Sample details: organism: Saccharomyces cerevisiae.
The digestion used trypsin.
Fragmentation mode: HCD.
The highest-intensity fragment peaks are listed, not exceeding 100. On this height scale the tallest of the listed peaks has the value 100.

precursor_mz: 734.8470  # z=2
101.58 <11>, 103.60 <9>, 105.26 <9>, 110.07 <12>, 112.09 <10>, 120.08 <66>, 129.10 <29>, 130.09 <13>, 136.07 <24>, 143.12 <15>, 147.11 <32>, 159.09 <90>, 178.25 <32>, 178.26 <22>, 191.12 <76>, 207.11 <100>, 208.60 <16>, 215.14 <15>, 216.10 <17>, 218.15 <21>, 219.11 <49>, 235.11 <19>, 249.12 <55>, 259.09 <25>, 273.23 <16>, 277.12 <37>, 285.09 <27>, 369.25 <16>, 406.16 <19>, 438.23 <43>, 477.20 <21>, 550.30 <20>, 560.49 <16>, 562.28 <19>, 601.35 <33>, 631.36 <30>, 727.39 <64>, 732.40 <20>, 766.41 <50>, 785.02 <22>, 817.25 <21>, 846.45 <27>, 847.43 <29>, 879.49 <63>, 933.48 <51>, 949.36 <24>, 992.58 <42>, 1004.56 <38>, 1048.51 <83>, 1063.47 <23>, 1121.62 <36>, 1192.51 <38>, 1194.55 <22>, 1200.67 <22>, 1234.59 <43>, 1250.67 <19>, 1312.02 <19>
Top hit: SFWDSNTGGLWAK
ID confidence: 99%
Modified residues: none; Chemical formula: C68H93N17O20; Theoretical neutral mass: 1467.6783 Da; Mass error: +0.8 ppm; Share of listed intensity explained: 35%; Backbone bonds with an ion: 8 of 12; Order taken from the database: S1-F2, G8-W11
Identified fragments: 120.08 Imm-F, 129.10 y1-H2O, 130.09 y1-NH3, 147.11 y1, 159.09 Imm-W, 207.11 a2, 216.10 internal TGG, 218.15 y2, 235.11 b2, 631.36 y6, 732.40 y7, 846.45 y8, 933.48 y9, 1048.51 y10, 1234.59 y11
Another precursor seems to contribute: AFEELINTIYQK [z=2] - 219.11 b2, 438.23 y3, 766.41 y6, 879.49 y7, 992.58 y8, 1121.62 y9, 1250.67 y10